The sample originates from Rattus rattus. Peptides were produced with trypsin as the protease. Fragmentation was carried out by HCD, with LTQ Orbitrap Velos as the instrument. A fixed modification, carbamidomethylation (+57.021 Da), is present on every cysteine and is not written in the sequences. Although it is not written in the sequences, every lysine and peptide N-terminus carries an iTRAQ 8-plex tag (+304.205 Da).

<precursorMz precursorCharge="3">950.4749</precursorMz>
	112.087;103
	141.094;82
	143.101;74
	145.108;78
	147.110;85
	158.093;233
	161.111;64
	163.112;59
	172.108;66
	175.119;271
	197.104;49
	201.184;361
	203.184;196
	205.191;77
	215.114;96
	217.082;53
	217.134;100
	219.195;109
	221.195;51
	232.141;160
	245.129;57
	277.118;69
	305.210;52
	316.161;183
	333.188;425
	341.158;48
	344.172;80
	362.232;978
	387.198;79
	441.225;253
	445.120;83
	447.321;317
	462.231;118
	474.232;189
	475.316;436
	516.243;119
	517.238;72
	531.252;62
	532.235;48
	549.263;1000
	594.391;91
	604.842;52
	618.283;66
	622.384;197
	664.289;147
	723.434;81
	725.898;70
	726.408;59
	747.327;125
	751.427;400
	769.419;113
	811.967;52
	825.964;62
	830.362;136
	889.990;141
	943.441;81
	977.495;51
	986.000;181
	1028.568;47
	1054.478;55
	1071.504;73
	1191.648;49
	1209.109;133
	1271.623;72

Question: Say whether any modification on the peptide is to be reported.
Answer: Yes; oxidation on M15 and oxidation on M16.

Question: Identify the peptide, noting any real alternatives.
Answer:
1) GIFEPFGRIESIQLM[Oxidation]M[Oxidation]DSETGR	99%

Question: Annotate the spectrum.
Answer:
112.087 imm. R-NH3
158.093 y1-NH3
175.119 y1
215.114 y2-NH3
217.082 internal ES
217.134 internal PF-CO
232.141 y2
245.129 internal PF
277.118 internal FE
305.210 cleaved tag
316.161 y3-NH3
333.188 y3
362.232 b1
447.321 a2
462.231 y4
475.316 b2
531.252 y5-H2O
532.235 y5-NH3
549.263 y5
594.391 a3
604.842 b8^2+
622.384 b3
664.289 y6
723.434 a4
725.898 b10^2+
726.408 b10^2+ M+1
747.327 y7-CH4SO
751.427 b4
769.419 b11^2+
825.964 b12^2+
889.990 b13^2+
1191.648 b8-NH3

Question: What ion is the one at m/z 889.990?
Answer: The signal at m/z 889.990 corresponds to b13^2+, namely the first 13 residues (GIFEPFGRIESIQ), charge 2+.

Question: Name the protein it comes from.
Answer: RNA-binding protein 39 (Rbm39, Q5BJP4, Rattus norvegicus), residues 268 to 289.

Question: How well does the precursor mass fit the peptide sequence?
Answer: Theory gives m/z 950.4753; the error is then -0.5 ppm.

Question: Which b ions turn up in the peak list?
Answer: b1, b2, b3, b4, b8, b10, b11, b12 and b13.